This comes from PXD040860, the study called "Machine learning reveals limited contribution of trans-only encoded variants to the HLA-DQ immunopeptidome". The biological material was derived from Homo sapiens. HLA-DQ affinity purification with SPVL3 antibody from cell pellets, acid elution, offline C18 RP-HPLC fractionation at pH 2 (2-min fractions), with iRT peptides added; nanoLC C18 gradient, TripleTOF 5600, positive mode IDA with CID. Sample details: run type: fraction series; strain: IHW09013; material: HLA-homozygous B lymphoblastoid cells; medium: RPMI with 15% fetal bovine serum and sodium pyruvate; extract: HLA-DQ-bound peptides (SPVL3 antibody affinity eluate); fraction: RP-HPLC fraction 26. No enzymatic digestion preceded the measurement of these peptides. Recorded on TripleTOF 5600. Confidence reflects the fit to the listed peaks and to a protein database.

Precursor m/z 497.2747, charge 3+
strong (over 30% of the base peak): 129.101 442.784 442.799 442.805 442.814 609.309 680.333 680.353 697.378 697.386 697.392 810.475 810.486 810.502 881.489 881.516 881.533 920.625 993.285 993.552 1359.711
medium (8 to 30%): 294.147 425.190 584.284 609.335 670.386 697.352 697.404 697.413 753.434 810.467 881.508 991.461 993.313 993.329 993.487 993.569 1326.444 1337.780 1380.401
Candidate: KPTEGALIALAMKM[Oxidation]
Match confidence: 75%
Other contenders: KPTEGALIALAM[Oxidation]KM 15%
Protein match: Calcium-transporting ATPase type 2C member 1 (ATP2C1, P98194)
Position in protein: 424-437
Neutral mass: 1488.802 Da
Annotation (first sequence): 294.147 -> y2, 425.190 -> y3, 609.309 -> y5, 680.353 -> y6, 697.386 -> b7, 810.475 -> b8, 881.508 -> b9